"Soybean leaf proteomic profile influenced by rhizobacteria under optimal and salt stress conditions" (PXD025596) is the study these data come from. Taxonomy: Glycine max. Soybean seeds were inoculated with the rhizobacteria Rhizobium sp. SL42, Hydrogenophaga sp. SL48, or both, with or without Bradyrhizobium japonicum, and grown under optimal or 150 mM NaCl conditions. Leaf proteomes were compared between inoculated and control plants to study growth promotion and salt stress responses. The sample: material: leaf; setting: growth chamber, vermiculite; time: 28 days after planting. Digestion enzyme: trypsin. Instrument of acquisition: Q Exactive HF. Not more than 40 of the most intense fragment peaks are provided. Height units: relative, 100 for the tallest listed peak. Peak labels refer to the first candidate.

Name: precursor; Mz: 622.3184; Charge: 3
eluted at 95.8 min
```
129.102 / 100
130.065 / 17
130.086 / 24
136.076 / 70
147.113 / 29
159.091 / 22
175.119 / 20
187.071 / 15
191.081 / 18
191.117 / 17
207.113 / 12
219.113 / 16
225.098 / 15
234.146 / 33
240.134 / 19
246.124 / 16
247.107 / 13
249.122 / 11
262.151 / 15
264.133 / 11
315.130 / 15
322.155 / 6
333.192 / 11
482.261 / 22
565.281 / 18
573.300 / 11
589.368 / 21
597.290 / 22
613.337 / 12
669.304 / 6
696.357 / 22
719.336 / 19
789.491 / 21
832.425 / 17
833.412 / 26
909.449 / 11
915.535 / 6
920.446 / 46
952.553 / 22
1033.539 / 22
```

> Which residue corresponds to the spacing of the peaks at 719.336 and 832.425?
gap=113.089; residue=leucine or isoleucine (L/I); residue mass=113.084

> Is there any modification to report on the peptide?
No modifications to list.

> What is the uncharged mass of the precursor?
The calculation (m/z − 1.00728) × 3 returns 1863.933 Da.

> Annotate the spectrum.
y1 +K: 147.113
y2 +S: 234.146
y4 +TF: 482.261
y5 +D: 597.290
y6 +V: 696.357
y7 +H: 833.412
y8 +S: 920.446
y9 +I: 1033.539
b6: 719.336
b7 +L: 832.425
y1-H2O: 129.102
y1-NH3: 130.086
b2-H2O: 240.134
internal GEQ: 315.130

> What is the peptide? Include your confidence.
KEFGEQLISHVDTFSK
Chance of being right: 0.99

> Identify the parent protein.
glutathione transferase (GSTL5, Q9FQ95), residues 116 to 131; number of other genes with the same peptide: 1.

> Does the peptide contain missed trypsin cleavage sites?
The sequence shows 1: after K1.